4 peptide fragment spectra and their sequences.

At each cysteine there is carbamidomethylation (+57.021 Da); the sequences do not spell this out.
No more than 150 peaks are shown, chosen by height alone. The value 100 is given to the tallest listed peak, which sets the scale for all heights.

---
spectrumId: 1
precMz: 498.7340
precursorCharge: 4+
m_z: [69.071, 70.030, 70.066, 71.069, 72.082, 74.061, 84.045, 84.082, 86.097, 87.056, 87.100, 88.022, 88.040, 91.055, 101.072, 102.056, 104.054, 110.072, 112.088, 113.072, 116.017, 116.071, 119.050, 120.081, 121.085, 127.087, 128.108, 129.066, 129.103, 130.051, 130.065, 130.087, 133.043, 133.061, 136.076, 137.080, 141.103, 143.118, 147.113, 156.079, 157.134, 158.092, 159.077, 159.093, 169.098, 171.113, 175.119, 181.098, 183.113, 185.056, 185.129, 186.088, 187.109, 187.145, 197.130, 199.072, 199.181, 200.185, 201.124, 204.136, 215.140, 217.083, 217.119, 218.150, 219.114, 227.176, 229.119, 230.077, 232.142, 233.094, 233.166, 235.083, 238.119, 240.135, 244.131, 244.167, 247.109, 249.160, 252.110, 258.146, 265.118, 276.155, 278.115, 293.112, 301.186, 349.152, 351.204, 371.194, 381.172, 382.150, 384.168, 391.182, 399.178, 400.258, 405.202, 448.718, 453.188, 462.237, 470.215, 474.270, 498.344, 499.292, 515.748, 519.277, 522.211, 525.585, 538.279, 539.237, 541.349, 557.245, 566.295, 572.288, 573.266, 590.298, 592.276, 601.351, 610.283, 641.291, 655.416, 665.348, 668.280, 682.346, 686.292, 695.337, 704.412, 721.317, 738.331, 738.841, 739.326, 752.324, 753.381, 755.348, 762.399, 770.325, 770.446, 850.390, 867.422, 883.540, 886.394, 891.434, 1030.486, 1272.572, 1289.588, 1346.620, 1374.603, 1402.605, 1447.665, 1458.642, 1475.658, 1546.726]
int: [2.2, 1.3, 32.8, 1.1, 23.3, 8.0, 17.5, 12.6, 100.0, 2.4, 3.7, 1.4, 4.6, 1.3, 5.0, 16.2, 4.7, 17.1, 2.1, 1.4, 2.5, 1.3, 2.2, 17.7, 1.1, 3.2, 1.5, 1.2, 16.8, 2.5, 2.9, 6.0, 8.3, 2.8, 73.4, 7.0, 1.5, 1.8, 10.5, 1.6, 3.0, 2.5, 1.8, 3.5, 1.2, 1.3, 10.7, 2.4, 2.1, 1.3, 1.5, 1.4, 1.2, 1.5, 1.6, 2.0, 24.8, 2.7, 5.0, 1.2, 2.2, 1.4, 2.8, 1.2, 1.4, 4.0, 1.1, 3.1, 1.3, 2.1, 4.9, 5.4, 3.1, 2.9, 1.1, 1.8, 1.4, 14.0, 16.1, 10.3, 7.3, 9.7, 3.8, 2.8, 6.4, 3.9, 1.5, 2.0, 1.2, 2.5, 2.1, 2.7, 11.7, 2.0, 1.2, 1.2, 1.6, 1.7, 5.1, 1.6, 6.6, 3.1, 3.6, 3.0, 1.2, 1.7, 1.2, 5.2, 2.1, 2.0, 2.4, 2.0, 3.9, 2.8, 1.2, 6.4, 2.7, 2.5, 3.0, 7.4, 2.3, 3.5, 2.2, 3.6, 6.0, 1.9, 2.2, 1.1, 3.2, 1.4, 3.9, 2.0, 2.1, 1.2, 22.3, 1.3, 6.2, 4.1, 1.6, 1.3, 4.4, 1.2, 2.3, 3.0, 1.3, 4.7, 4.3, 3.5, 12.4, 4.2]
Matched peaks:
L/I immonium	86.10
Y immonium	136.08
F immonium	120.08
E-H2O immonium	84.05
H immonium	110.07
y_1-H2O+	129.10
E immonium	102.06
b_2+	252.11
K-NH3 immonium	84.08
b_3+	399.18
y_1+	147.11
y_2-H2O+	258.15
y_2+	276.16
y_1++	74.06
int EY-CO	265.12
Y immonium 13C	137.08
y_7+	867.42
y_1-NH3+	130.09
b_2-NH3+	235.08
b_5-H2O+	539.24
b_4+	470.22
D immonium	88.04
y_8+	1030.49
y_6+	753.38
int YNA	349.15
int YN	278.12
L/I immonium 13C	87.10
y_8++	515.75
y_5+	682.35
y_4+	519.28
y_2-NH3++	130.07
int EY	293.11
y_3+	391.18
int NA-CO	158.09
b_3-NH3+	382.15
a_1+	87.06
b_6-H2O+	668.28
b_6+	686.29
y_9++	572.29
int SE-H2O	199.07
b_5+	557.25
int AS	159.08
int IYNA	462.24
b_4-NH3+	453.19
int NA	186.09
int FA	219.11
int SE	217.08
y_7-NH3+	850.39
b_3-H2O+	381.17
int KD	244.13
F immonium 13C	121.09
Candidates: {"NHFASEYIYNAYKDEK": "99%"}

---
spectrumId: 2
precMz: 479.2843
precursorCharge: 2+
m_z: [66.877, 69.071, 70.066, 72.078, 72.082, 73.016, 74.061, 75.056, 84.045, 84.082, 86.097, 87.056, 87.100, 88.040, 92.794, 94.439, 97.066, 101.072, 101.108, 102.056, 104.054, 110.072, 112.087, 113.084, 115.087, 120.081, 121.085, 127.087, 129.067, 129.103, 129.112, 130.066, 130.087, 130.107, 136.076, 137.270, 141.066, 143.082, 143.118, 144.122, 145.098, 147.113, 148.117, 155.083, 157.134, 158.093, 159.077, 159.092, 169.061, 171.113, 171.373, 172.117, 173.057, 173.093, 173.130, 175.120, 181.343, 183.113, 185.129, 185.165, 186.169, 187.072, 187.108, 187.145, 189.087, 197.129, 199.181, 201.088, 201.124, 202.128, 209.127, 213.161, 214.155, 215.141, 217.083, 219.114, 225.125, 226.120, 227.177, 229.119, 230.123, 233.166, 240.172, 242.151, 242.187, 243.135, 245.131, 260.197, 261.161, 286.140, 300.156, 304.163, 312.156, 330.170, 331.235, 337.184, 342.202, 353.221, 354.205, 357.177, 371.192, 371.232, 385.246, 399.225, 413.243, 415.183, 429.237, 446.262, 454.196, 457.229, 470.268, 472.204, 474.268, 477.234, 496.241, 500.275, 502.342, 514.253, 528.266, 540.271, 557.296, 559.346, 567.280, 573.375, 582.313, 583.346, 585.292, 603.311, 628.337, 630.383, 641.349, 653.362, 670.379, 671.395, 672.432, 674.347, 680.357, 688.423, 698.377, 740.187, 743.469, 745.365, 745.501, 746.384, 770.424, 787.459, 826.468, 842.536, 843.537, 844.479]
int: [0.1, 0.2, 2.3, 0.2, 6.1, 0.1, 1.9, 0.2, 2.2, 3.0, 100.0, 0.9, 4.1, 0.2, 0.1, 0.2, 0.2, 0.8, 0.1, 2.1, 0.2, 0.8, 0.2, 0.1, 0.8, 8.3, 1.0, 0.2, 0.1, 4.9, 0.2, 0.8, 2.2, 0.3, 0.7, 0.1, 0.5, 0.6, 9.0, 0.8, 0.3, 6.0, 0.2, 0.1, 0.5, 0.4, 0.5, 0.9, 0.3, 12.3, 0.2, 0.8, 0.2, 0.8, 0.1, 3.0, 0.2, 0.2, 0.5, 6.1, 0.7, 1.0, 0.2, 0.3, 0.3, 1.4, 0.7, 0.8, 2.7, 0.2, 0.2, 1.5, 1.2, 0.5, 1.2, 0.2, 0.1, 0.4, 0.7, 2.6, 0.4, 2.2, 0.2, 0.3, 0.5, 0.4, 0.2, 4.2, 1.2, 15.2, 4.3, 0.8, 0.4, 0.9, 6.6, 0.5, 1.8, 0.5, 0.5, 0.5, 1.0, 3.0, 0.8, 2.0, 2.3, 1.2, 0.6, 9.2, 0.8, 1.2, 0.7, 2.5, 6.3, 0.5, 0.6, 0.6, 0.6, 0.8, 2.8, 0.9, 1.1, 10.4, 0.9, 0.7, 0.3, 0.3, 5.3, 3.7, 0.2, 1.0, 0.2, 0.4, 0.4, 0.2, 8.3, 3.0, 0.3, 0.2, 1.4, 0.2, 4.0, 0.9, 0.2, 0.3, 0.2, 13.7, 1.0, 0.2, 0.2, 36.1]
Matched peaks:
L/I immonium	86.10
y_8+	844.48
b_3+	286.14
y_7+	787.46
b_2+	171.11
y_5+	559.35
y_4+	446.26
a_2+	143.12
y_6+	672.43
y_3+	331.24
y_1+	147.11
y_1-H2O+	129.10
int IDA	300.16
y_2+	260.20
L/I immonium 13C	87.10
a_4+	371.23
K-NH3 immonium	84.08
int DL-CO	201.12
int DL	229.12
int LIDA	413.24
y_1-NH3+	130.09
b_4+	399.23
int DLI	342.20
b_7+	698.38
int DLID	457.23
y_8-H2O+	826.47
int DA	187.07
a_2+ 13C	144.12
b_2+ 13C	172.12
int LI	227.18
int LI-CO	199.18
y_4-NH3+	429.24
int AL	185.13
y_2-H2O+	242.19
int AL-CO	157.13
int DA-CO	159.08
int DL 13C	230.12
a_7+	670.38
b_7-H2O+	680.36
int DL-CO 13C	202.13
y_7-NH3+	770.42
y_1+ 13C	148.12
D immonium	88.04
int GD	173.06
K immonium	101.11
Candidates: {"LGDLIDALK": "99%"}

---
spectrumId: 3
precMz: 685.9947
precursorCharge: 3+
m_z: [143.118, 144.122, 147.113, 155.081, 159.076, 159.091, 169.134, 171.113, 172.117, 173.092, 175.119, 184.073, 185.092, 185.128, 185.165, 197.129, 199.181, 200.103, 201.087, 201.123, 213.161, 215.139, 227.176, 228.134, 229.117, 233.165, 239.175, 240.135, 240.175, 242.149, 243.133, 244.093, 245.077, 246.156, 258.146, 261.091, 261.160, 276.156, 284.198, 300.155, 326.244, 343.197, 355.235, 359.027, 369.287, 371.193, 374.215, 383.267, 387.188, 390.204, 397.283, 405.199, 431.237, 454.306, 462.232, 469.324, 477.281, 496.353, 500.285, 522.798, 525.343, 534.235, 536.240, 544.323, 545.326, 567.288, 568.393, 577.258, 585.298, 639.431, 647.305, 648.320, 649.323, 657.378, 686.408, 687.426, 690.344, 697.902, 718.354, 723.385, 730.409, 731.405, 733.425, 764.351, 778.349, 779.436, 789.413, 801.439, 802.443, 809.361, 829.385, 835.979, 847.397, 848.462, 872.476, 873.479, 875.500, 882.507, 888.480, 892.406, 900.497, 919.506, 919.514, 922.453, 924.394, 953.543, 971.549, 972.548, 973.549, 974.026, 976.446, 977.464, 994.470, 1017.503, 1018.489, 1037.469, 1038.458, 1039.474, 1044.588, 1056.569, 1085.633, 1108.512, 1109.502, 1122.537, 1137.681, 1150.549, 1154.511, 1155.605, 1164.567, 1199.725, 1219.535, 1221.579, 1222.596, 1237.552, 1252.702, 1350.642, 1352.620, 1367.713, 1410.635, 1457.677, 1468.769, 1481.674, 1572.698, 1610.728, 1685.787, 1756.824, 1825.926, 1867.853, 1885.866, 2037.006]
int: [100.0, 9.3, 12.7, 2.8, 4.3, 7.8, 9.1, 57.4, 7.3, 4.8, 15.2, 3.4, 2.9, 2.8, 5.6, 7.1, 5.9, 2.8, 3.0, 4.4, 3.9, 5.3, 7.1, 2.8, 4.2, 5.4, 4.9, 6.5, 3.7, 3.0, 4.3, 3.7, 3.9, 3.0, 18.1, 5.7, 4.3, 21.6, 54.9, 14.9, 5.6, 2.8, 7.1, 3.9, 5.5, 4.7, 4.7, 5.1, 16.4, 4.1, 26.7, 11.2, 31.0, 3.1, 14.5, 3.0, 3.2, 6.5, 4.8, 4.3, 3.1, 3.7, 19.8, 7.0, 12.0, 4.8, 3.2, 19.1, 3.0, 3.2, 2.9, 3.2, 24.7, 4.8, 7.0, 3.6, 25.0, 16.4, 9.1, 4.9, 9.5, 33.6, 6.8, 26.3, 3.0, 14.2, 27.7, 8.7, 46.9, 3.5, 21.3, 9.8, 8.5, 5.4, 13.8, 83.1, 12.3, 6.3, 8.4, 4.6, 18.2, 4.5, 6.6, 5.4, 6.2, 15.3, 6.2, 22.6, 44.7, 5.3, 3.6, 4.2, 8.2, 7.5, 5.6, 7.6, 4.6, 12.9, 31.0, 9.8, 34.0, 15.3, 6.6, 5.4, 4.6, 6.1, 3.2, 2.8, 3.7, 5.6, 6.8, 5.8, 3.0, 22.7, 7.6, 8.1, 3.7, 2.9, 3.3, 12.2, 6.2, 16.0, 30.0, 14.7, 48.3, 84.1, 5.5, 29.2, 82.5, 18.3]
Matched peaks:
a_2+	143.12
y_14+	1756.82
y_15+	1885.87
b_2+	171.11
y_13+	1685.79
y_12+	1572.70
y_15-H2O+	1867.85
y_6+	764.35
y_5+	649.32
y_2+	276.16
y_4+	536.24
y_2-H2O+	258.15
y_3-H2O+	387.19
b_3+	300.16
y_8+	1039.47
y_1+	147.11
y_11+	1457.68
y_3+	405.20
a_2+ 13C	144.12
b_9+	1017.50
b_2+ 13C	172.12
b_4+	371.19
y_7+	892.41
b_10+	1164.57
int DRFD	534.24
y_9+	1154.51
y_12-NH3++	778.35
a_4+	343.20
Candidates: {"GLEALDRFDFQDLMEEK": "99%"}

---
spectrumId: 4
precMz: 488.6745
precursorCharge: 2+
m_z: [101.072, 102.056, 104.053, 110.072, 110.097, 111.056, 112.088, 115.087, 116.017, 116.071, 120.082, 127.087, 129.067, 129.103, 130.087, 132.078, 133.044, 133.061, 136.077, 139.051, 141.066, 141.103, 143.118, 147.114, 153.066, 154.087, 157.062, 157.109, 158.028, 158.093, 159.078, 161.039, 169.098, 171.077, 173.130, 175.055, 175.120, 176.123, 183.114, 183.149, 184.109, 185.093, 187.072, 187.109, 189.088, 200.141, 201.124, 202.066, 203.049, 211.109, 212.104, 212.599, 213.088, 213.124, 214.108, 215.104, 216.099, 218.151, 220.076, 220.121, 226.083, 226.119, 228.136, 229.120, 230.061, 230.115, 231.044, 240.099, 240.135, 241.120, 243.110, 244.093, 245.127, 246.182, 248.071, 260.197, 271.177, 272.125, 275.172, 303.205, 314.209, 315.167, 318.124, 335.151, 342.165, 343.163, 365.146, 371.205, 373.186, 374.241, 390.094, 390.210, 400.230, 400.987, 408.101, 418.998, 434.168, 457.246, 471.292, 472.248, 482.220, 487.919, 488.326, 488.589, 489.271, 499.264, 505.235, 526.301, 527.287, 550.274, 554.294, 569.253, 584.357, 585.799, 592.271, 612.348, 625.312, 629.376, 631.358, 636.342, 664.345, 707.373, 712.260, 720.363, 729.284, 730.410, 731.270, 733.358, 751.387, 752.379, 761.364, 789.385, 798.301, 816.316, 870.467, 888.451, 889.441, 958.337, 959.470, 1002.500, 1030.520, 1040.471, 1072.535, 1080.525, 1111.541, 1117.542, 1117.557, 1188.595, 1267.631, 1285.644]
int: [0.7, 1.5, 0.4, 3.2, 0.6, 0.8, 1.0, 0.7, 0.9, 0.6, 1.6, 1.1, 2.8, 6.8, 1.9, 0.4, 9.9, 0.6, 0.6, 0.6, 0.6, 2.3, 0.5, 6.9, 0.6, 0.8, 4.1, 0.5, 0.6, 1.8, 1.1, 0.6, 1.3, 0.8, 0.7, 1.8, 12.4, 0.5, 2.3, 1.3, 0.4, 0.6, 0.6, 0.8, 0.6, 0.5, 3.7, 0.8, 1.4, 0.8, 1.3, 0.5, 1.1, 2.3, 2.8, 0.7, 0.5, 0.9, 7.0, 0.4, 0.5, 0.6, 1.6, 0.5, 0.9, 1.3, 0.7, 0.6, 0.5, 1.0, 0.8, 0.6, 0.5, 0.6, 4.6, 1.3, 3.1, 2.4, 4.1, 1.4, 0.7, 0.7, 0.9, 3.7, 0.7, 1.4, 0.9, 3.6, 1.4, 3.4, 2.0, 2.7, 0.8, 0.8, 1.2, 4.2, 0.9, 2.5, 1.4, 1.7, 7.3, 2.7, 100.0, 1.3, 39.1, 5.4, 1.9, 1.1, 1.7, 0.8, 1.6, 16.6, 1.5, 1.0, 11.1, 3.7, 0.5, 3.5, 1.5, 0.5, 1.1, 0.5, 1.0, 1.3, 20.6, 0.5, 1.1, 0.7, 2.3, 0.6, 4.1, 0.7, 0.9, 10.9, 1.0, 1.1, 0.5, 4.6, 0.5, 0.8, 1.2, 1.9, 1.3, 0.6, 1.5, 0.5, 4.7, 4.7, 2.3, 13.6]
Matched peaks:
y_5+	729.28
y_4+	569.25
y_1+	175.12
y_6+	816.32
a_1+	133.04
y_3+	482.22
a_2+	220.08
b_2+	248.07
y_2+	335.15
b_3-H2O+	390.09
y_1-NH3+	158.09
F immonium	120.08
b_3+	408.10
y_5-NH3+	712.26
R-NH3 immonium	112.09
y_6-H2O+	798.30
b_2-H2O+	230.06
y_2-NH3+	318.12
y_5++	365.15
y_1-H2O+	157.11
y_1+ 13C	176.12
Candidates: {"CSCSFCR": "99%"}

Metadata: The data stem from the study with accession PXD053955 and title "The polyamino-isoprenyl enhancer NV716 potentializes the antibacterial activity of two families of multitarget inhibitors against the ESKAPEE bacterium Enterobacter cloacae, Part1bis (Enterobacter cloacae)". The origin of the sample is Enterobacter cloacae. Digestion was done with trypsin. Acquisition was done on Q Exactive Plus. Fragment peaks have been charge-reduced to 1+ wherever their charge could be determined.